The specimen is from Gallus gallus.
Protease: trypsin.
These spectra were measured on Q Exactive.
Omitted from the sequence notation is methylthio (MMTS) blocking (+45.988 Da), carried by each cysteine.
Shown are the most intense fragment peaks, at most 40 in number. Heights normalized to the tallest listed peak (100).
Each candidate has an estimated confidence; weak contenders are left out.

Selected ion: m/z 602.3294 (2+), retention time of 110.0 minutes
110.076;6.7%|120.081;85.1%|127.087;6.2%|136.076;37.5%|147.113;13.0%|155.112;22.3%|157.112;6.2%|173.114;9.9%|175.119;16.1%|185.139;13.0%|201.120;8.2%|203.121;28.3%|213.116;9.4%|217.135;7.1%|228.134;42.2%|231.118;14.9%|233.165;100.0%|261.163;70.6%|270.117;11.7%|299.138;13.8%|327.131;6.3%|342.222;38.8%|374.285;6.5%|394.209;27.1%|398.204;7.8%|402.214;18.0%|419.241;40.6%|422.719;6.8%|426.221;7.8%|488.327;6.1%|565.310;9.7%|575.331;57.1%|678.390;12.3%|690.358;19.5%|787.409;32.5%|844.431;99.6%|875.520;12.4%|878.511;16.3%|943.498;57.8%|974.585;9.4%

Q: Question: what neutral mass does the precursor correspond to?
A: Computed: 1202.644 Da. Method: (m/z − 1.00728) × 2.

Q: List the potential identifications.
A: FLVGPDGVPFR (confidence 99%)

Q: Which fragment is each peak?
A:
* 120.081 = immonium F
* 175.119 = y1
* 233.165 = a2
* 261.163 = b2
* 327.131 = int GPDG
* 342.222 = b3-H2O
* 394.209 = y7²⁺
* 402.214 = y3-NH3
* 419.241 = y3
* 422.719 = y8²⁺
* 575.331 = y5
* 690.358 = y6
* 787.409 = y7
* 844.431 = y8
* 943.498 = y9